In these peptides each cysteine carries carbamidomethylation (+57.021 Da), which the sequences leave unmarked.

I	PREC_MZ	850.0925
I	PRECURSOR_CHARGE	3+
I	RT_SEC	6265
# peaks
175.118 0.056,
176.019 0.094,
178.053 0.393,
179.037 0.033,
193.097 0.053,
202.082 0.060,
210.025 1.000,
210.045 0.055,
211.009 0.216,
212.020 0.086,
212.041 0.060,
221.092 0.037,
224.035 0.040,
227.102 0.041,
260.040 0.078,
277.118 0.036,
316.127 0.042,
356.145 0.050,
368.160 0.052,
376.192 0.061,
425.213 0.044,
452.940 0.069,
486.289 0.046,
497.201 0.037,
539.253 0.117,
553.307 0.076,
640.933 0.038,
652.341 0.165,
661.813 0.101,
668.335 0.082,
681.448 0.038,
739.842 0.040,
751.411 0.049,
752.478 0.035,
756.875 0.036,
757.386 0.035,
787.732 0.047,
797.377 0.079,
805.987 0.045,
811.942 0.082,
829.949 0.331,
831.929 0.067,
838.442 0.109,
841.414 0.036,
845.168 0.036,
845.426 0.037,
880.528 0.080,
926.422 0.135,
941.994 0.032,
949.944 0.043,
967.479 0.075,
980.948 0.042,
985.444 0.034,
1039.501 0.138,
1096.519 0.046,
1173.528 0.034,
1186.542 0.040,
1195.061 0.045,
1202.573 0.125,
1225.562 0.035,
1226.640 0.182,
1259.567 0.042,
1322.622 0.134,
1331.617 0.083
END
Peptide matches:
1) ALRVLQAQGSSDPEEESVLYSNR [99%]
Mods: none
Elemental formula: C107H174N32O40
Calculated monoisotopic mass: 2547.2565 Da
Precursor error: -0.3 ppm
Share of listed intensity explained: 23%
Backbone bonds with an ion: 13 of 22
From protein: Mitochondrial import receptor subunit TOM34 (TOMM34, Q15785)
Position in protein: 35-57
Organism: Homo sapiens
Neutral mass: 2547.256 Da
Fragment annotation: b(12)+ at 1226.640, y(5)+ at 652.341, y(11)+ at 1322.622, y(4)+ at 539.253, y(7)+ at 838.442, y(11)++ at 661.813, b(8)+ at 880.528, y(8)+ at 967.479, y(3)+ at 376.192, y(1)+ at 175.118, internal PEE at 356.145, y(6)+ at 751.411, y(9)+ at 1096.519, b(6)+ at 681.448, y(10)+ at 1225.562, b(7)+ at 752.478

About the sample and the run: Species in the dataset: Homo sapiens and Mus musculus. Peptides were generated by digestion with trypsin. Instrument used: Q Exactive.